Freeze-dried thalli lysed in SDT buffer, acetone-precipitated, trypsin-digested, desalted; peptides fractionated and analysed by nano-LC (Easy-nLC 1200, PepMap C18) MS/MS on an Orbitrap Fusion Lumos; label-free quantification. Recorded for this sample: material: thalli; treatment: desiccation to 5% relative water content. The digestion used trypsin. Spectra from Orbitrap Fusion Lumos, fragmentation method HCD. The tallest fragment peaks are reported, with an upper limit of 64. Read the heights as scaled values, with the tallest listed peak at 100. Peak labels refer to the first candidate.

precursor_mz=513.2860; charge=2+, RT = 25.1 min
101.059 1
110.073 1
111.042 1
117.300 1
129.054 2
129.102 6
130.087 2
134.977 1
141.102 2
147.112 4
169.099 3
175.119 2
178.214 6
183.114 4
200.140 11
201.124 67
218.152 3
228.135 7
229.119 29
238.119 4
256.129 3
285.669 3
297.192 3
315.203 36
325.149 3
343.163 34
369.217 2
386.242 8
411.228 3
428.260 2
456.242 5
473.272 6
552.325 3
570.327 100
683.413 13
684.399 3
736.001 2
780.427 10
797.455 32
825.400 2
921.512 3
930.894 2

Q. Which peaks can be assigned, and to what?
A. 147.112 = y1 +K, 218.152 = y2 +A, 315.203 = y3 +P, 386.242 = y4 +A, 473.272 = y5 +S, 570.327 = y6 +P, 285.669 = y6^2, 683.413 = y7 +L, 797.455 = y8 +N, 229.119 = b2 +DL, 343.163 = b3 +N, 456.242 = b4 +L, 129.102 = y1-18, 130.087 = y1-17, 200.140 = y2-18, 297.192 = y3-18, 369.217 = y4-17, 228.135 = y5-18^2, 780.427 = y8-17, 325.149 = b3-18, 201.124 = a2, 141.102 = internal AP-28, 169.099 = internal AP, 238.119 = internal PSA-18, 256.129 = internal PSA

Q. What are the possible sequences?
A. DLNLPSAPAK
Match probability: 99%

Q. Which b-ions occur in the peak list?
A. b2, b3 and b4.

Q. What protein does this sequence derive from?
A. Uncharacterized protein (I4F81_003587, A0ACC3BSJ9, Pyropia yezoensis), residues 378 to 387.

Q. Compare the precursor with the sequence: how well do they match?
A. The deviation from the calculated m/z of 513.2849 is +2.1 ppm.